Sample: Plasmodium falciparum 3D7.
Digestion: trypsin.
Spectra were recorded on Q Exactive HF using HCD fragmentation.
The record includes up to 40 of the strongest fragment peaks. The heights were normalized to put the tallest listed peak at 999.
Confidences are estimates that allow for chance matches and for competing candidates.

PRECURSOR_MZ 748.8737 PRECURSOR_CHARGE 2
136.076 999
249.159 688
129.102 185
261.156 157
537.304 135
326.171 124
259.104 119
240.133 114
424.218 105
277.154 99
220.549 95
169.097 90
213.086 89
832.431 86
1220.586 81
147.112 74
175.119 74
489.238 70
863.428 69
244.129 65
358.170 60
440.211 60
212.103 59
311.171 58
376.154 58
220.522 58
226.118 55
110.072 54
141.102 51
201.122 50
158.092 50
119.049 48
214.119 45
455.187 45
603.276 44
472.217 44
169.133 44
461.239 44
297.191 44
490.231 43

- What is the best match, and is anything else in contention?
  YISGNVNPDLYNK
Conf.: almost certain, 99%

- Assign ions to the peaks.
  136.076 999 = imm Y
249.159 688 = a2
129.102 185 = y1-H2O
261.156 157 = y2
537.304 135 = y4
326.171 124 = PDL internal
259.104 119 = SGN internal
240.133 114 = unassigned
424.218 105 = y3
277.154 99 = b2
220.549 95 = unassigned
169.097 90 = unassigned
213.086 89 = PD internal
832.431 86 = unassigned
1220.586 81 = y11
147.112 74 = y1
175.119 74 = unassigned
489.238 70 = unassigned
863.428 69 = y7
244.129 65 = y2-NH3
358.170 60 = SGNV internal
440.211 60 = NPDL internal
212.103 59 = NP internal
311.171 58 = VNP internal
376.154 58 = unassigned
220.522 58 = unassigned
226.118 55 = unassigned
110.072 54 = unassigned
141.102 51 = unassigned
201.122 50 = IS internal
158.092 50 = unassigned
119.049 48 = unassigned
214.119 45 = NV internal
455.187 45 = unassigned
603.276 44 = PDLYN internal
472.217 44 = unassigned
169.133 44 = unassigned
461.239 44 = unassigned
297.191 44 = unassigned
490.231 43 = unassigned

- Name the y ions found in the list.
  y1, y2, y3, y4, y7 and y11.

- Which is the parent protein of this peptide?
  Uncharacterized protein (PF3D7_0412200, Q9U0G8), residues 34 to 46.

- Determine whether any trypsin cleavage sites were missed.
  No, none.

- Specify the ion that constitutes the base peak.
  m/z 136.076 is assigned as imm Y, that is, the immonium ion of tyrosine.